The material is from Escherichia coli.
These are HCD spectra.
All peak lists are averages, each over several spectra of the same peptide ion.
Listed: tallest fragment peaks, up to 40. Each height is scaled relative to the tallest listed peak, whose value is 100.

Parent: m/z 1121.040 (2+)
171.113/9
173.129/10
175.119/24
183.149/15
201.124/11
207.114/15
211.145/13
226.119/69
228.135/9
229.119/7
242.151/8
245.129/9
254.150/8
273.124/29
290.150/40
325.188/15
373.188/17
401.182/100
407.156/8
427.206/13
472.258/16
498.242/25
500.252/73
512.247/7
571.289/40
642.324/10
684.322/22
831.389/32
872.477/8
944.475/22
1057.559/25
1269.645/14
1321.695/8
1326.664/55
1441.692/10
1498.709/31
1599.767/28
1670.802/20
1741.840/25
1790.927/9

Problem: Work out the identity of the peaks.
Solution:
mz,ion
171.11,int. VA
175.12,y1
201.12,int. DI-CO
226.12,int. PQ
228.14,int. QV
229.12,int. DI
242.15,int. VAA
245.13,a2
273.12,b2
290.15,y2
325.19,int. PQV
373.19,a3
401.18,b3
427.21,y3
472.26,a4
498.24,y4
500.25,b4
571.29,b5
642.32,b6
684.32,y5
831.39,y6
944.48,y7
1057.56,y8
1269.65,y10
1326.66,y11
1441.69,y12
1498.71,y13
1599.77,y14
1670.80,y15
1741.84,y16

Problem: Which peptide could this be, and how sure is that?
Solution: [Formyl]-FPQVAATGDGPDIIFWAHDR [secure]